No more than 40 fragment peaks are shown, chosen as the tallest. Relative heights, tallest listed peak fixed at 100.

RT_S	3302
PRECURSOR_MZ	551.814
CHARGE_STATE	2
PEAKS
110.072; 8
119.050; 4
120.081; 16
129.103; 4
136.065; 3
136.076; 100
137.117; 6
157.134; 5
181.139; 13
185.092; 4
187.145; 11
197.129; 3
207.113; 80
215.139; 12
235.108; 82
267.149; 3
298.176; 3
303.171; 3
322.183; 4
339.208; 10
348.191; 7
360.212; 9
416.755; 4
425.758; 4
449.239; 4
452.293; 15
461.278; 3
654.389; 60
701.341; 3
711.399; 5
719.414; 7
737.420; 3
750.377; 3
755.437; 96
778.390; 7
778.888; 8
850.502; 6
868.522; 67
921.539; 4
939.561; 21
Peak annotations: y1 +R(+6.02) at 181.14, y3 +SA at 339.21, y4 +L at 452.29, y6 +TT at 654.39, y7 +T at 755.44, y8 +L at 868.52, y9 +A at 939.56, b2 +YA at 235.11, b3 +L at 348.19, b4 +T at 449.24, y3-17 at 322.18, y7-18 at 737.42, y8-18 at 850.50, y8-18^2 at 425.76, y9-18 at 921.54, y9-18^2 at 461.28, a2 at 207.11, internal-LT-28 at 187.15, internal-LT-18 at 197.13, internal-LT at 215.14, imm(Y) at 136.08
Peptide call: YALTTTLSAR(+6.02)
Probability correct: 0.99
Calculated monoisotopic mass: 1101.6126 Da; Share of listed intensity explained: 85%; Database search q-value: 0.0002; Source protein: MYG1 exonuclease (MYG1, Q9HB07); Protein's organism: Homo sapiens; Precursor neutral mass: 1101.613 Da

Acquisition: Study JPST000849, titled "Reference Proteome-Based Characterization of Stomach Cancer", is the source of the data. Sample species: Homo sapiens. The sample: strain: SNU-1; material: cells; health: stomach cancer; fraction: fraction 7. Proteins were digested with trypsin. Measured on Q Exactive (HCD).